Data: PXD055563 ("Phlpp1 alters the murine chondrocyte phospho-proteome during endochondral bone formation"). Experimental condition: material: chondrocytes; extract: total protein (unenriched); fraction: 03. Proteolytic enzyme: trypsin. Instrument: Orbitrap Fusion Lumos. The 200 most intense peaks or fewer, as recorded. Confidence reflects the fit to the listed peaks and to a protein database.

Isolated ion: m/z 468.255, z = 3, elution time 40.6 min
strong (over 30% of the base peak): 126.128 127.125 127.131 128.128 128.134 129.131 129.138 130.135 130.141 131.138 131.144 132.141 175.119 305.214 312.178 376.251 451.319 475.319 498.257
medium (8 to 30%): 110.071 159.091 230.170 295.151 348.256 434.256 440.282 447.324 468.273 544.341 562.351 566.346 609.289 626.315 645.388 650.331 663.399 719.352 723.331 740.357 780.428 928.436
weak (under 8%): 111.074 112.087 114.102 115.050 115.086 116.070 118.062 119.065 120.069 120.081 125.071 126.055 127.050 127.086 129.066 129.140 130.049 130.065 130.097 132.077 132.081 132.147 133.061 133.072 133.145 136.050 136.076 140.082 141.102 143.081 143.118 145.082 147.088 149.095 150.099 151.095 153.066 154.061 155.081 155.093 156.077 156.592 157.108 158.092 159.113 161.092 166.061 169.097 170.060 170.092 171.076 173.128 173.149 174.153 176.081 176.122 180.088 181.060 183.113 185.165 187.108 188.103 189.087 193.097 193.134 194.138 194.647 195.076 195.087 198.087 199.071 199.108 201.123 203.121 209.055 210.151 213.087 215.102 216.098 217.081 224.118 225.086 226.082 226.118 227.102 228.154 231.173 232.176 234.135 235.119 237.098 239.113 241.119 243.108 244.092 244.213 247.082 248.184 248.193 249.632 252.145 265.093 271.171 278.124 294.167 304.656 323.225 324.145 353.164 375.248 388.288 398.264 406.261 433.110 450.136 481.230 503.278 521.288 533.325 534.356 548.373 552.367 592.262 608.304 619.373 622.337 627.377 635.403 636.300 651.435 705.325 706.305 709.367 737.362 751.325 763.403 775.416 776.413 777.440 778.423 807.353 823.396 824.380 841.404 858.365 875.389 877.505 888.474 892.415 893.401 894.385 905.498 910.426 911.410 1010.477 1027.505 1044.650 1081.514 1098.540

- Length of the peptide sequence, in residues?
  9 residues.

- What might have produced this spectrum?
  [TMTpro]-AVSTNQWHR (firm)

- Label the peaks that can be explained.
  175.12 = y1 | 312.18 = y2 | 156.59 = y2++ | 498.26 = y3 | 249.63 = y3++ | 626.32 = y4 | 740.36 = y5 | 841.40 = y6 | 928.44 = y7 | 1027.51 = y8 | 376.25 = b1 | 475.32 = b2 | 562.35 = b3 | 663.40 = b4 | 777.44 = b5 | 905.50 = b6 | 157.11 = y1-H2O | 158.09 = y1-NH3 | 294.17 = y2-H2O | 295.15 = y2-NH3 | 481.23 = y3-NH3 | 241.12 = y3-NH3++ | 608.30 = y4-H2O | 609.29 = y4-NH3 | 723.33 = y5-NH3 | 823.40 = y6-H2O | 824.38 = y6-NH3 | 910.43 = y7-H2O | 911.41 = y7-NH3 | 1010.48 = y8-NH3 | 544.34 = b3-H2O | 645.39 = b4-H2O | 888.47 = b6-NH3 | 348.26 = a1 | 447.32 = a2 | 534.36 = a3 | 635.40 = a4 | 877.51 = a6 | 159.11 = int(VS-CO) | 161.09 = int(ST-CO) | 169.10 = int(VS-H2O) | 171.08 = int(ST-H2O) | 187.11 = int(VS) | 188.10 = int(TN-CO) | 189.09 = int(ST) | 198.09 = int(TN-H2O) | 216.10 = int(TN) | 243.11 = int(NQ) | 324.15 = int(WH) | 110.07 = imm. H | 112.09 = imm. R-NH3 | 159.09 = imm. W | 305.21 = intact tag | 126.13 = reporter ion | 127.13 = reporter ion | 127.13 = reporter ion | 128.13 = reporter ion | 128.13 = reporter ion | 129.13 = reporter ion | 129.14 = reporter ion | 129.14 = reporter ion | 130.14 = reporter ion | 130.14 = reporter ion | 131.14 = reporter ion | 131.14 = reporter ion | 132.14 = reporter ion | 132.15 = reporter ion | 133.15 = reporter ion | 111.07 = imm. H M+1 | 176.12 = y1 M+1